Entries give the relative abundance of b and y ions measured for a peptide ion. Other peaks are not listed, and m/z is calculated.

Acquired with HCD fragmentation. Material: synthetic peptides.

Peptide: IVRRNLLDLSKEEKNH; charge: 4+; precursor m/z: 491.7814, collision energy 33
156.077 45 y_1
263.185 3 b_4++
264.132 2 y_4++
270.120 10 y_2
320.206 3 b_5++
328.654 2 y_5++
376.748 1 b_6++
392.701 4 y_6++
398.215 7 y_3
433.290 2 b_7++
436.217 3 y_7++
479.956 13 b_12+++
490.804 100 b_8++
492.759 6 y_8++
522.970 2 b_13+++
527.257 10 y_4
547.346 15 b_9++
550.273 3 y_9++
565.669 9 b_14+++
590.862 31 b_10++
603.683 8 b_15+++
654.909 18 b_11++
656.300 12 y_5
719.430 4 b_12++
783.952 3 b_13++

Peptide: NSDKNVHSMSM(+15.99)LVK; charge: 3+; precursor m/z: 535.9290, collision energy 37
147.113 100 y_1
202.082 24 b_2
246.181 53 y_2
359.265 8 y_3
398.191 9 b_7++
441.707 27 b_8++
445.204 25 b_4
474.736 11 y_8++
507.227 10 b_9++
550.743 33 b_10++
559.247 12 b_5
581.291 7 y_10++
593.333 20 y_5
624.261 28 b_11++
645.339 10 y_11++
658.315 28 b_6
702.852 19 y_12++
724.373 12 y_6
746.368 25 y_13++
795.374 10 b_7
811.405 45 y_7
948.464 24 y_8

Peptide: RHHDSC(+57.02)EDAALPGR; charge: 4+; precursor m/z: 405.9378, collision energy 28
165.100 15 y_3++
175.119 12 y_1
221.642 2 y_4++
232.140 8 y_2
294.167 6 b_2
317.146 2 b_5++
329.193 89 y_3
346.467 1 b_8+++
397.162 6 b_6++
431.226 5 b_3
442.277 11 y_4
461.683 9 b_7++
513.314 7 y_5
519.196 100 b_8++
546.253 6 b_4
554.715 81 b_9++
584.352 2 y_6
590.233 22 b_10++
633.285 2 b_5
1037.385 2 b_8
1108.422 1 b_9

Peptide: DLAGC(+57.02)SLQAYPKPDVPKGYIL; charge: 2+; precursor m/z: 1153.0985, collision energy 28
229.118 16 b_2
245.186 4 y_2
300.155 12 b_3
357.177 10 b_4
517.208 12 b_5
593.366 6 y_5
604.240 18 b_6
690.419 100 y_6
717.324 18 b_7
789.487 36 y_7
794.940 5 y_14++
808.393 1 b_15++
845.382 23 b_8
894.998 8 y_16++
916.419 56 b_9
920.967 3 b_17++
949.477 16 b_18++
975.014 9 y_17++
1001.567 51 y_9
1003.524 29 y_18++
1031.009 34 b_19++
1039.043 22 y_19++
1079.483 43 b_10
1087.551 43 b_20++
1095.585 49 y_20++
1129.662 6 y_10
1226.714 83 y_11
1304.630 3 b_12
1389.778 21 y_12
1460.815 12 y_13
1516.710 6 b_14

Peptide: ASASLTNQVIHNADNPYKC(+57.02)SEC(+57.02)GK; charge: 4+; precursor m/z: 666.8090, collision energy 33
147.113 20 y_1
159.076 98 b_2
204.134 28 y_2
247.107 8 y_4++
317.146 22 b_4
364.165 68 y_3
434.686 10 y_7++
453.189 10 y_11+++
493.208 16 y_4
560.568 8 y_14+++
564.744 70 y_9++
580.240 46 y_5
598.263 8 y_15+++
621.766 30 y_10++
645.320 10 b_7
673.972 12 y_17+++
711.986 24 y_18+++
714.798 20 y_12++
740.270 86 y_6
745.669 64 y_19+++
771.819 44 y_13++
783.363 26 y_20+++
812.374 28 y_21+++
840.349 100 y_14++
868.365 74 y_7
896.891 68 y_15++
946.425 48 y_16++
1010.454 16 y_17++
1031.428 26 y_8
1067.476 28 y_18++
1118.000 20 y_19++
1128.481 46 y_9
1242.524 22 y_10
1542.631 10 y_13

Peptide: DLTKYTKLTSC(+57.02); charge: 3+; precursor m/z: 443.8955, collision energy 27
179.048 100 y_1
229.118 31 b_2
266.081 27 y_2
330.166 6 b_3
367.128 6 y_3
458.261 5 b_4
480.212 3 y_4
482.279 2 b_8++
500.760 10 y_8++
532.803 7 b_9++
551.284 53 y_9++
576.319 13 b_10++
607.826 4 y_10++
608.307 15 y_5
621.324 6 b_5
709.355 14 y_6
722.372 8 b_6
850.467 3 b_7
872.418 39 y_7

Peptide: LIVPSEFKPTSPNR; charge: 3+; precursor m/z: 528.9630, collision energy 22
227.175 35 b_2
326.244 10 b_3
581.796 3 y_10++
630.323 100 y_11++
671.347 5 y_6
679.857 75 y_12++
736.399 4 y_13++

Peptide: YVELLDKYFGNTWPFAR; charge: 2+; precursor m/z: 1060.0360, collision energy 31
175.119 17 y_1
246.156 4 y_2
263.139 53 b_2
392.182 100 b_3
393.224 3 y_3
490.277 77 y_4
505.266 57 b_4
618.350 14 b_5
676.357 19 y_5
693.851 18 y_11++
733.377 14 b_6
751.365 10 y_12++
777.404 12 y_6
807.907 9 y_13++
861.472 8 b_7
864.449 15 y_14++
891.447 13 y_7
928.970 16 y_15++
948.469 58 y_8
978.504 7 y_16++
1024.535 27 b_8
1095.537 76 y_9
1171.603 8 b_9
1228.625 2 b_10
1258.600 80 y_10
1386.695 31 y_11
1501.722 34 y_12
1614.806 12 y_13
1727.890 2 y_14
1856.933 1 y_15

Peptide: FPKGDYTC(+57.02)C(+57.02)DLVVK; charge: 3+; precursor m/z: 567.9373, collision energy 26
147.113 28 y_1
173.128 7 y_3++
245.128 4 b_2
246.181 23 y_2
345.250 11 y_3
354.671 5 b_6++
367.199 10 y_6++
373.223 3 b_3
405.195 15 b_7++
447.215 35 y_7++
458.334 13 y_4
485.210 5 b_8++
497.738 14 y_8++
545.272 12 b_5
573.361 31 y_5
622.739 15 b_10++
679.281 9 b_11++
708.335 47 b_6
728.815 6 b_12++
729.342 9 y_12++
733.391 100 y_6
777.868 34 y_13++
809.383 36 b_7
893.422 83 y_7
969.413 6 b_8
994.470 6 y_8
1244.471 1 b_10

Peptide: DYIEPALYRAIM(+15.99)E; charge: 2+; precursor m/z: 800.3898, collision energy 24
148.060 1 y_1
279.098 53 b_2
295.096 22 y_2
392.182 53 b_3
408.180 2 y_3
479.217 2 y_4
521.224 34 b_4
540.281 48 y_9++
604.803 8 y_10++
618.277 1 b_5
635.318 8 y_5
661.345 4 y_11++
689.314 3 b_6
726.863 3 b_12++
798.381 16 y_6
802.398 5 b_7
911.466 6 y_7
965.461 2 b_8
982.503 5 y_8
1079.555 100 y_9
1121.563 2 b_9
1192.600 2 b_10
1208.598 19 y_10
1305.684 6 b_11
1321.682 3 y_11

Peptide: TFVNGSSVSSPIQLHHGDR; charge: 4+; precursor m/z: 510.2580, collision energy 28
175.119 9 y_1
242.617 2 y_4++
249.123 19 b_2
347.167 7 y_3
348.192 3 b_3
358.193 31 y_9+++
387.204 7 y_10+++
431.718 9 y_7++
462.235 2 b_4
484.226 15 y_4
488.260 9 y_8++
519.256 4 b_5
536.786 97 y_9++
580.302 35 y_10++
621.285 15 y_5
623.818 100 y_11++
673.352 10 y_12++
693.320 8 b_7
716.868 9 y_13++
734.369 12 y_6
760.384 3 y_14++
788.895 4 y_15++
845.916 2 y_16++
846.429 2 b_16++
862.428 12 y_7
975.512 2 y_8

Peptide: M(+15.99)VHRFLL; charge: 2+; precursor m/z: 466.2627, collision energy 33
132.102 37 y_1
247.111 9 b_2
270.639 23 b_4++
343.211 39 y_5++
344.173 27 b_5++
384.170 8 b_3
400.715 8 b_6++
540.271 14 b_4
548.355 30 y_4
685.414 100 y_5
687.340 14 b_5
784.483 15 y_6

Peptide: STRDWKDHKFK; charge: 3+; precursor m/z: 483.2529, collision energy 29
147.113 14 y_1
189.087 2 b_2
280.171 14 y_4++
294.181 11 y_2
337.685 9 y_5++
345.188 2 b_3
387.698 5 b_6++
401.732 2 y_6++
422.276 6 y_3
445.212 16 b_7++
460.215 100 b_4
494.772 62 y_7++
513.741 10 b_8++
559.335 16 y_4
577.789 28 b_9++
646.294 20 b_5
651.323 29 b_10++
674.362 25 y_5
680.860 3 y_10++
774.389 8 b_6
802.457 5 y_6
889.416 14 b_7
1026.475 3 b_8

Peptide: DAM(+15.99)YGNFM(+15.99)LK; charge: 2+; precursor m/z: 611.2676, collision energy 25
147.113 11 y_1
187.071 12 b_2
260.197 10 y_2
334.107 69 b_3
407.232 9 y_3
444.718 1 y_7++
497.170 6 b_4
518.236 74 y_8++
553.754 8 y_9++
554.192 3 b_5
554.301 12 y_4
668.234 2 b_6
668.344 14 y_5
725.365 88 y_6
815.303 3 b_7
888.428 100 y_7
962.338 2 b_8
1035.464 9 y_8
1075.422 2 b_9